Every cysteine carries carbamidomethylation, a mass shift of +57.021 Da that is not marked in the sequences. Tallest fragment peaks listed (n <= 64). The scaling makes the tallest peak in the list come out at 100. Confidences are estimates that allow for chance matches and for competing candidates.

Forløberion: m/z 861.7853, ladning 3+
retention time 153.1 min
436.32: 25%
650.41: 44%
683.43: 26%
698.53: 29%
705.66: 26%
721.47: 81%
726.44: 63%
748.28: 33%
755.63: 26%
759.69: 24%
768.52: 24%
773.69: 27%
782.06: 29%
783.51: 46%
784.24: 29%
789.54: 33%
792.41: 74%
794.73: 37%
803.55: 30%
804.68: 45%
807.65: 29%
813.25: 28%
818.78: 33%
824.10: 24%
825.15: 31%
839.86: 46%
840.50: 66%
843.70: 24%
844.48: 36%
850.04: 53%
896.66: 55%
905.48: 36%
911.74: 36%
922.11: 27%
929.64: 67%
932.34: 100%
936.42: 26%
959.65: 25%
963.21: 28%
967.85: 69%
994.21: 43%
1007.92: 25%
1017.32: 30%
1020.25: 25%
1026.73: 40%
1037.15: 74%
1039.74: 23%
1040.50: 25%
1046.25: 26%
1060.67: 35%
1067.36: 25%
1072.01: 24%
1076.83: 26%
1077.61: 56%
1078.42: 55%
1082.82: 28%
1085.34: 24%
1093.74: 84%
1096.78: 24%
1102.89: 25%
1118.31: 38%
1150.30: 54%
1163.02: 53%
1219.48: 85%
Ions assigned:
| m/z | ion |
|---|---|
| 932.34 | b17++ |
| 1219.48 | b23++ |
| 721.47 | y7 |
| 792.41 | y8 |
| 967.85 | b18++ |
| 929.64 | y18++ |
| 726.44 | b6 |
| 896.66 | b16++ |
| 839.86 | b15++ |
| 783.51 | b14++ |
| 650.41 | y6 |
| 994.21 | y19++ |
| 1118.31 | b21++ |
| 905.48 | y9 |
| 748.28 | b13++ |
| 1017.32 | b19++ |
| 936.42 | b8 |
| 683.43 | b12++ |
| 436.32 | y4 |
Leading candidate: (+26.02)-TLLGWEPIATQEEAILAAVDSMAK (long shot, 25%)

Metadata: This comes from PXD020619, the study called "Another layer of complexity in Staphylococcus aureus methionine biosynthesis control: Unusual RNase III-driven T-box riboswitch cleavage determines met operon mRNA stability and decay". The sample originates from Staphylococcus aureus subsp. aureus str. Newman. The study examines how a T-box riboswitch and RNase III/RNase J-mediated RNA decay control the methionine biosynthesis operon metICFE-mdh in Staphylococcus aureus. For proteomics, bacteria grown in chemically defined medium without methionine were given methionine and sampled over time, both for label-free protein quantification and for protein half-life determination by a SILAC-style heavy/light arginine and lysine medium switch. The proteins were cleaved with trypsin. The method of fragmentation was CID. Fragment masses are of low resolution, good to about 0.5 m/z.